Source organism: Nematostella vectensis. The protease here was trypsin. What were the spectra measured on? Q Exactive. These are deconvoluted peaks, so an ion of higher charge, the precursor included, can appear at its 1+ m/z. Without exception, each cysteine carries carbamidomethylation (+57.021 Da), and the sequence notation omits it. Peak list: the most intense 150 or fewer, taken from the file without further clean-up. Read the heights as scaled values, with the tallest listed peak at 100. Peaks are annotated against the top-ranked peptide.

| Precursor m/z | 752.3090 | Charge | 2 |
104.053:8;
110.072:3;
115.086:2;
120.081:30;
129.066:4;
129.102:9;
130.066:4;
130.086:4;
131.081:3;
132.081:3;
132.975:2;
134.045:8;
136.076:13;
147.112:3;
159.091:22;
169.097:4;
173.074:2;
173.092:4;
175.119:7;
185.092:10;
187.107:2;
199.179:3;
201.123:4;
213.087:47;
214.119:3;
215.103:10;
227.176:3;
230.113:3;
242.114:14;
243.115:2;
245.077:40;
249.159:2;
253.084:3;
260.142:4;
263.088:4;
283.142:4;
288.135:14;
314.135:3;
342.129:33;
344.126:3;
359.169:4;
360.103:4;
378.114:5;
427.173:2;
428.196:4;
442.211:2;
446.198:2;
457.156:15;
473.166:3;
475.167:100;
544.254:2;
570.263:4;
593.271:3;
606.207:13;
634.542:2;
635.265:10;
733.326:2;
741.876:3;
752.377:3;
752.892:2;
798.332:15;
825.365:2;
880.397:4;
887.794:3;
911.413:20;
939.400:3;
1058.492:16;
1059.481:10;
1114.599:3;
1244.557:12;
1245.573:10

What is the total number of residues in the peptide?
12 residues in total.

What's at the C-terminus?
Aspartate (D).

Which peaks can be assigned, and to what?
475.167 = y4, 213.087 = int. PD, 245.077 = y2-H2O, 342.129 = int. PDE, 120.081 = imm. F, 159.091 = imm. W, 457.156 = y4-H2O, 288.135 = b2, 136.076 = imm. Y, 606.207 = y5, 185.092 = int. PD-CO, 134.045 = y1, 104.053 = imm. M, 378.114 = y3, 260.142 = a2, 263.088 = y2, 360.103 = y3-H2O, 880.397 = b7-H2O, 570.263 = b5-H2O, 359.169 = b3, 173.092 = int. AT, 344.126 = int. MPD, 230.113 = int. TQ, 733.326 = b6-H2O, 442.211 = b4-H2O

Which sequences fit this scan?
TWATQYFMPDED
Conf.: high

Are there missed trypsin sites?
There are none.